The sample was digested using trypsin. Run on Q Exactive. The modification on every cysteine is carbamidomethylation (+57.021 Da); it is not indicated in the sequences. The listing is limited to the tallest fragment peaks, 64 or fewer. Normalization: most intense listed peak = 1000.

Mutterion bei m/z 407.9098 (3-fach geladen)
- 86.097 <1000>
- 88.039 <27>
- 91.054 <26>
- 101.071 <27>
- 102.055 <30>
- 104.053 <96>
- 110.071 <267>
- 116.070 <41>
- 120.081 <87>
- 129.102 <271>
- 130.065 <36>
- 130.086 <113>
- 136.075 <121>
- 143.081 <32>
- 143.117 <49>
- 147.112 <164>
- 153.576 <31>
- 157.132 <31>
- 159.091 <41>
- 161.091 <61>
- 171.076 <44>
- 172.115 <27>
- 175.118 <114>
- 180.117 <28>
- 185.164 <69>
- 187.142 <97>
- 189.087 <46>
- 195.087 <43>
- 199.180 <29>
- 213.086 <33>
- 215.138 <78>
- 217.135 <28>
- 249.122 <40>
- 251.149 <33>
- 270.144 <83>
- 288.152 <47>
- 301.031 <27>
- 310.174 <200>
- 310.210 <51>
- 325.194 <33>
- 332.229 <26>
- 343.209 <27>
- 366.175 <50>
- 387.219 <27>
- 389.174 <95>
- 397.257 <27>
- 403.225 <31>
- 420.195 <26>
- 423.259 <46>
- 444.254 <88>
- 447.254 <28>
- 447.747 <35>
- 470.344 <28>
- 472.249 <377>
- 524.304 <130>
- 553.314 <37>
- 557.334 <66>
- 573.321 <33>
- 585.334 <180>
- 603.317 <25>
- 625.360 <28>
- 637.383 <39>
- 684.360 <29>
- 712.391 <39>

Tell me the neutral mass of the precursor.
The m/z less the proton mass (1.00728), all multiplied by 3, is 1220.708 Da.

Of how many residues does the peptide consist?
Residue count: 10.

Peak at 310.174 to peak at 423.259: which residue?
The observed gap, 113.085, agrees with the residue mass of leucine or isoleucine (L/I), 113.084.

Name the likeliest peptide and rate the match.
- RVSELLTLYK - 99%

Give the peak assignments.
immonium L/I 86.097, immonium E 102.055, b2-NH3^2+ 120.081, y1-H2O 129.102, y1-NH3 130.086, immonium Y 136.075, y1 147.112, LT-CO internal 187.142, LT internal 215.138, y2 310.174, b3-H2O 325.194, b3 343.209, y3 423.259, a4 444.254, b4 472.249, y4 524.304, a5 557.334, b5 585.334, y5 637.383

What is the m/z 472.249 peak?
Identity of m/z 472.249: b4 - the first 4 residues (RVSE), charge 1+.

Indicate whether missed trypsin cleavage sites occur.
Uncut after R1; total 1.

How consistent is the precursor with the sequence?
The calculated m/z equals 407.9116; accordingly, the error equals -4.3 ppm.

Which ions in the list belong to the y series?
y1, y2, y3, y4 and y5.